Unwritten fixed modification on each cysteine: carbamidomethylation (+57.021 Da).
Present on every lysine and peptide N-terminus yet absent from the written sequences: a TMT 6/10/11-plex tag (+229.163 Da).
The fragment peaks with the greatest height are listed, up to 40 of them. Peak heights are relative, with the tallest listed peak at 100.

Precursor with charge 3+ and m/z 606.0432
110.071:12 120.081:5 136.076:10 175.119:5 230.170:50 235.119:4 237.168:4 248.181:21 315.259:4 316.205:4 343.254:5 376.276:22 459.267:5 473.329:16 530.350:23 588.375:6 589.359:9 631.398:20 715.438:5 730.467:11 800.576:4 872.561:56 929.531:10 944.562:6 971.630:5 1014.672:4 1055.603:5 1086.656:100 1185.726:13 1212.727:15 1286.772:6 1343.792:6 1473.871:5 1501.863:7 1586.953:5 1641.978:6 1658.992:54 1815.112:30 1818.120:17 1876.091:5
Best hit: IKGDVDVTGPK
Posterior probability: 99%
PTMs: only the fixed ones
Elemental formula: C73[13C]12H145N16[15N]3O23
Calculated mass: 1815.1074 Da
Intensity explained: 60%
Source protein: Neuroblast differentiation-associated protein AHNAK (AHNAK, Q09666)
Protein positions: 2849-2859
Measured neutral mass: 1815.108 Da
Order taken from the database: K2-D4
Ion assignments: 1086.656 -> b6, 872.561 -> b4, 230.170 -> tag ion, 530.350 -> y3, 376.276 -> y1, 631.398 -> y4, 473.329 -> y2, 1185.726 -> b7, 730.467 -> y5, 1286.772 -> b8, 1343.792 -> b9, 944.562 -> y7, 343.254 -> b1, 1473.871 -> y10, 971.630 -> b5, 237.168 -> y2^2, 315.259 -> a1, 316.205 -> y4^2

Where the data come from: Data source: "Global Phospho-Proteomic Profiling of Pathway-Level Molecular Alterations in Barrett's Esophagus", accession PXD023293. organism=Homo sapiens. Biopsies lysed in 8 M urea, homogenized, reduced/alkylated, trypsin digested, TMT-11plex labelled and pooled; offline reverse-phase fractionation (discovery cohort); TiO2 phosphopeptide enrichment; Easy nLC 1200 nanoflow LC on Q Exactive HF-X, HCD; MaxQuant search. Sample conditions: material: esophageal biopsy; multiplexed: Barrett's esophagus, paired adjacent normal and non-Barrett's control biopsies. Protein digestion was performed with trypsin. Data were collected on Q Exactive HF-X. Where isotope peaks gave a fragment's charge, it was converted to its singly charged m/z.